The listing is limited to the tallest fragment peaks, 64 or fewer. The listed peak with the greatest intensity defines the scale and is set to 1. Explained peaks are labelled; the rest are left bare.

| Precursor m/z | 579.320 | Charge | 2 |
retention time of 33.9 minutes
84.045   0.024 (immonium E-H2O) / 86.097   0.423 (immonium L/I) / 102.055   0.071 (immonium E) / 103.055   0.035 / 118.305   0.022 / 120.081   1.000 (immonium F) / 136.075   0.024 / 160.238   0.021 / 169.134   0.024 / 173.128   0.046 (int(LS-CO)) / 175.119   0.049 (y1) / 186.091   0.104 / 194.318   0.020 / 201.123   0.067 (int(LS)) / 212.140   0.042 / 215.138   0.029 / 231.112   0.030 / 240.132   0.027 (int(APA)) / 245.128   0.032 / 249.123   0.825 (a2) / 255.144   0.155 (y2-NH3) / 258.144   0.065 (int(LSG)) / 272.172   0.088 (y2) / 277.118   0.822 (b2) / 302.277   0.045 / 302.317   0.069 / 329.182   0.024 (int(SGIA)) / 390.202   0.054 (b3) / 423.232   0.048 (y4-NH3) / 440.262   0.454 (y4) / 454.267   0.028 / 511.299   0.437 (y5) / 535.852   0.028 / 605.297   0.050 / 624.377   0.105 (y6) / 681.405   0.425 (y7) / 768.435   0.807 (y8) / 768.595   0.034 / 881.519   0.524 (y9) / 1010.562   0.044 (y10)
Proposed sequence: FELSGIAPAPR 99%
Cleavages seen: 9 of 10
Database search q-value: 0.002
Observed mass: 1156.625 Da
Order not fixed by the main ion series: P8-A9

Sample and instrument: The study's record names Hordeum vulgare and Rhizopus arrhizus. Brewer's spent grain, a brewing side stream, was fermented in solid state with the edible fungus Rhizopus oryzae to make a protein-rich extract for food use. Proteomics characterised the protein composition of raw and fermented spent grain and of protein extracts made from fermented and non-fermented grain, including different fermentation times. The sample: treatment: solid-state fermentation with Rhizopus oryzae; material: brewer's spent grain. Protease used: trypsin. MS2 spectra: HCD, acquired on Q Exactive HF.